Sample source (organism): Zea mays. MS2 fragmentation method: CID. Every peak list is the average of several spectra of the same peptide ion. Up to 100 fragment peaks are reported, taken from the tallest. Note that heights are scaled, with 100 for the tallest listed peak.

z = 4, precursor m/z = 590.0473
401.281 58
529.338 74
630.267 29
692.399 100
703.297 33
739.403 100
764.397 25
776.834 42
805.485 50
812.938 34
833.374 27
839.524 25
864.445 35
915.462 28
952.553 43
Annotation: 401.28 -> y3+; 529.34 -> y4+; 692.40 -> y5+; 805.49 -> y6+; 952.55 -> y7+; 864.45 -> y13++; 630.27 -> b6+; 703.30 -> b12++; 776.83 -> b13++; 833.37 -> b14++
Candidate sequences: {"ANDDLTPEHHQFFLYQLLR": "90%"}
Order not shown by the fragments: A1-T6, P7-F12, L17-R19